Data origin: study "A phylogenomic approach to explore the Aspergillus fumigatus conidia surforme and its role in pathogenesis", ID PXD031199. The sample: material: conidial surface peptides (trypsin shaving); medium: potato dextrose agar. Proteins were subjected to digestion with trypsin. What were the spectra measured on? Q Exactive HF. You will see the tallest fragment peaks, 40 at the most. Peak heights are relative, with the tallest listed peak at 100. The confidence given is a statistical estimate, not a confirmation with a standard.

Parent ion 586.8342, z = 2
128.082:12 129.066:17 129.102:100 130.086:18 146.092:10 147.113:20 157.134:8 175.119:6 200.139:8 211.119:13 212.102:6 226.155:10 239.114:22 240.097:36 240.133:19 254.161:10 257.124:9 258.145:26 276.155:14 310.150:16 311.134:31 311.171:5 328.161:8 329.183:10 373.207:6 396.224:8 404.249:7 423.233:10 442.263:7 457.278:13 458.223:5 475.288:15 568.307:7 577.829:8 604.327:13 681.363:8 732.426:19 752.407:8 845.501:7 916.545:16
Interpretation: QQAIKEAKEK
Chance of being right: 99%
Modified residues: none; Elemental formula: C50H89N15O17; Theoretical neutral mass: 1171.6561 Da; Mass error: -1.9 ppm; Share of listed intensity explained: 75%; Backbone bonds with an ion: 8 of 9; Neutral mass: 1171.654 Da; Order taken from the database: none
Fragment annotation: 129.102 is y1-H2O; 130.086 is y1-NH3; 147.113 is y1; 200.139 is int. AK; 239.114 is b2-H2O; 240.097 is b2-NH3; 257.124 is b2; 258.145 is y2-H2O; 276.155 is y2; 310.150 is b3-H2O; 311.134 is b3-NH3; 311.171 is int. KEA-H2O; 328.161 is b3; 329.183 is int. KEA; 404.249 is y3; 423.233 is b4-H2O; 442.263 is int. AIKE; 457.278 is y4-H2O; 458.223 is int. EAKE; 475.288 is y4; 577.829 is prec-H2O^2+; 604.327 is y5; 732.426 is y6; 845.501 is y7; 916.545 is y8